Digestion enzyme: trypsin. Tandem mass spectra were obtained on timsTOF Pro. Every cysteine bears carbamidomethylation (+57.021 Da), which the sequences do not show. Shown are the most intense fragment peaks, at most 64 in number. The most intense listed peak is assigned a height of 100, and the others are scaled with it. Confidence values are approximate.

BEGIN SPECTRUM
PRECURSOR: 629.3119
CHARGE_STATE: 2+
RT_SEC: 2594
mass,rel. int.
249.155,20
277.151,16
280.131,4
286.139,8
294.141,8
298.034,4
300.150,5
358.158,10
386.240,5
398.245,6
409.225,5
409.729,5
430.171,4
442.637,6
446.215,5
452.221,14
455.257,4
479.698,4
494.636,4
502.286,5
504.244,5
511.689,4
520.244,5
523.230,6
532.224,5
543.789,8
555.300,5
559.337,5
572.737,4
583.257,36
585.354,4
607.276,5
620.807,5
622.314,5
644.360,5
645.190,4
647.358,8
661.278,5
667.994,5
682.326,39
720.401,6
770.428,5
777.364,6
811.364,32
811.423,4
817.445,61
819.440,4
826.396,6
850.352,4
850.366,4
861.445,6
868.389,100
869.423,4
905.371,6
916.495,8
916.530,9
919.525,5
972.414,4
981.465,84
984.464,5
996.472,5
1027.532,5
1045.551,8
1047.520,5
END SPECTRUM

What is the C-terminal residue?
R (arginine).

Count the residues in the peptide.
Residue count: 11.

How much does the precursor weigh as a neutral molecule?
It is 1256.609 Da, since (m/z − 1.00728) × 2 gives that value.

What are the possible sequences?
{"YLIGEVMYGGR": 0.99}

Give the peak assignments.
452.221 [y4]; 583.257 [y5]; 682.326 [y6]; 811.364 [y7]; 868.389 [y8]; 981.465 [y9]; 277.151 [b2]; 850.366 [y8-H2O]; 249.155 [a2]; 300.150 [int. IGE]

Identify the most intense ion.
Peak at m/z 868.389, assigned y8: the last 8 residues (GEVMYGGR), charge 1+.